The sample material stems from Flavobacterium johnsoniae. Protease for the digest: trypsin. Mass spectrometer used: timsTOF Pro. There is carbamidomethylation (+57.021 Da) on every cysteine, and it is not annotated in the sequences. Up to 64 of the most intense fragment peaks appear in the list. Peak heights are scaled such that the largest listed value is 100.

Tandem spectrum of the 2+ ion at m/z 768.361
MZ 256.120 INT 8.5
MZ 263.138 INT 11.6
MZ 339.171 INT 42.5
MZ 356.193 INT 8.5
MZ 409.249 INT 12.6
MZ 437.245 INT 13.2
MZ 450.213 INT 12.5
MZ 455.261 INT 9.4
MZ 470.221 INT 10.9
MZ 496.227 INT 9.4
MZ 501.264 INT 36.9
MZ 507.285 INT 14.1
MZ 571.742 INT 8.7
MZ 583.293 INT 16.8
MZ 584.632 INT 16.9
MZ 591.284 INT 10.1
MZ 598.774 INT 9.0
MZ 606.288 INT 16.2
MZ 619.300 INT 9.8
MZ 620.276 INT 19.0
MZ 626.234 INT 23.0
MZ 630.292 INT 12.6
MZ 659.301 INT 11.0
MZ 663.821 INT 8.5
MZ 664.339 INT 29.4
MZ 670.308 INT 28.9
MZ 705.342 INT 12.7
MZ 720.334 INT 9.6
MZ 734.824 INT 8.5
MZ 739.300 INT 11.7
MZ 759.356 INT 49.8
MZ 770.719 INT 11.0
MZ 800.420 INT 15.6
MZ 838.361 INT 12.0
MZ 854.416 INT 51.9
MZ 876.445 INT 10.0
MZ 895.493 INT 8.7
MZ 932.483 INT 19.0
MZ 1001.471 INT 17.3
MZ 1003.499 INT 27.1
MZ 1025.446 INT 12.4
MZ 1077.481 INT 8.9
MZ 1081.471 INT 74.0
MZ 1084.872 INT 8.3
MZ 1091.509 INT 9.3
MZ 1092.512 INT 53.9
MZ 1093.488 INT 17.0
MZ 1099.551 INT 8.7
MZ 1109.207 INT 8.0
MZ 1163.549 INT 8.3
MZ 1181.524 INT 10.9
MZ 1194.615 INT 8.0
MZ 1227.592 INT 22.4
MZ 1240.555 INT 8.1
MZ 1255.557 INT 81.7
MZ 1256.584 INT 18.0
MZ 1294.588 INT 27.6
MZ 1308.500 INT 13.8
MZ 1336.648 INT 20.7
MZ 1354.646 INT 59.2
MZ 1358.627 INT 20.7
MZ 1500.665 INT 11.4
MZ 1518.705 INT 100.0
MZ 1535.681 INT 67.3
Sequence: QLNVGGEVICYVY plus a sodium ion in place of a proton (+21.982 Da), site not determined
Estimated probability: 90%
Neutral mass: 1534.707 Da
Fragment ions:
MZ 256.120 INT 8.5 <?>
MZ 263.138 INT 11.6 <y(2)-H2O>
MZ 339.171 INT 42.5 <b(3)-NH3>
MZ 356.193 INT 8.5 <b(3)>
MZ 409.249 INT 12.6 <?>
MZ 437.245 INT 13.2 <b(4)-H2O>
MZ 450.213 INT 12.5 <?>
MZ 455.261 INT 9.4 <b(4)>
MZ 470.221 INT 10.9 <?>
MZ 496.227 INT 9.4 <?>
MZ 501.264 INT 36.9 <?>
MZ 507.285 INT 14.1 <?>
MZ 571.742 INT 8.7 <?>
MZ 583.293 INT 16.8 <?>
MZ 584.632 INT 16.9 <?>
MZ 591.284 INT 10.1 <?>
MZ 598.774 INT 9.0 <?>
MZ 606.288 INT 16.2 <?>
MZ 619.300 INT 9.8 <?>
MZ 620.276 INT 19.0 <?>
MZ 626.234 INT 23.0 <?>
MZ 630.292 INT 12.6 <?>
MZ 659.301 INT 11.0 <?>
MZ 663.821 INT 8.5 <?>
MZ 664.339 INT 29.4 <?>
MZ 670.308 INT 28.9 <?>
MZ 705.342 INT 12.7 <?>
MZ 720.334 INT 9.6 <b(7)>
MZ 734.824 INT 8.5 <?>
MZ 739.300 INT 11.7 <?>
MZ 759.356 INT 49.8 <prec-H2O++>
MZ 770.719 INT 11.0 <?>
MZ 800.420 INT 15.6 <?>
MZ 838.361 INT 12.0 <?>
MZ 854.416 INT 51.9 <?>
MZ 876.445 INT 10.0 <?>
MZ 895.493 INT 8.7 <?>
MZ 932.483 INT 19.0 <b(9)>
MZ 1001.471 INT 17.3 <?>
MZ 1003.499 INT 27.1 <?>
MZ 1025.446 INT 12.4 <?>
MZ 1077.481 INT 8.9 <?>
MZ 1081.471 INT 74.0 <y(9)>
MZ 1084.872 INT 8.3 <?>
MZ 1091.509 INT 9.3 <?>
MZ 1092.512 INT 53.9 <b(10)>
MZ 1093.488 INT 17.0 <?>
MZ 1099.551 INT 8.7 <?>
MZ 1109.207 INT 8.0 <?>
MZ 1163.549 INT 8.3 <?>
MZ 1181.524 INT 10.9 <?>
MZ 1194.615 INT 8.0 <?>
MZ 1227.592 INT 22.4 <?>
MZ 1240.555 INT 8.1 <?>
MZ 1255.557 INT 81.7 <?>
MZ 1256.584 INT 18.0 <?>
MZ 1294.588 INT 27.6 <y(11)>
MZ 1308.500 INT 13.8 <?>
MZ 1336.648 INT 20.7 <b(12)-H2O>
MZ 1354.646 INT 59.2 <b(12)>
MZ 1358.627 INT 20.7 <?>
MZ 1500.665 INT 11.4 <?>
MZ 1518.705 INT 100.0 <?>
MZ 1535.681 INT 67.3 <?>